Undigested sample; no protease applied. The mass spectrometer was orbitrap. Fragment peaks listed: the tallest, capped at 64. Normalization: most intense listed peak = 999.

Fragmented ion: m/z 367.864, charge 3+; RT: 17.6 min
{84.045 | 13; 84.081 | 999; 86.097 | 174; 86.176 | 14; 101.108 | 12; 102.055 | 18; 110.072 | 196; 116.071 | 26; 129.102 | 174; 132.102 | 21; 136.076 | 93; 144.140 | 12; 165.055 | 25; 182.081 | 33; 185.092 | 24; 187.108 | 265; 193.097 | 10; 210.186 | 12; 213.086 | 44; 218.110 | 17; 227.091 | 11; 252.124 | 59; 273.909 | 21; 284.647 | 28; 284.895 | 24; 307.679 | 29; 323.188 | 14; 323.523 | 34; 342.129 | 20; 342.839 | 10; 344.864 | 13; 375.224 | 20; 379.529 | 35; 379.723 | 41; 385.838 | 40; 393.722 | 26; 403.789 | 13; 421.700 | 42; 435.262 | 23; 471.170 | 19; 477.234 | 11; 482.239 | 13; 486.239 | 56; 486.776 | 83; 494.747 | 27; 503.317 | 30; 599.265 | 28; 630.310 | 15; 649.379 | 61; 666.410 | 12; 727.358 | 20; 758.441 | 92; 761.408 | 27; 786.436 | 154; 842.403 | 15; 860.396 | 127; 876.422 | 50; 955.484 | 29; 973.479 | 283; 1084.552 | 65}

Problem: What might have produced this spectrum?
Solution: KPDEEKKDL (99%)

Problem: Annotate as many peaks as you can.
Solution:
84.045	imm(E-18)
84.081	imm(K-17)
86.097	imm(L/I)
101.108	a_1
102.055	imm(E)
132.102	y_1
307.679	y_5-18^2+
375.224	y_3
477.234	b_8-17^2+
503.317	y_4
599.265	b_5
727.358	b_6
761.408	y_6
876.422	y_7
955.484	y_8-18
973.479	y_8

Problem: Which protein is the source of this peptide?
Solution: NEDD4-binding protein 2-like 2 (N4BP2L2, Q92802), residues 216 to 224.

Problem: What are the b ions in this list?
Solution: b5 and b6.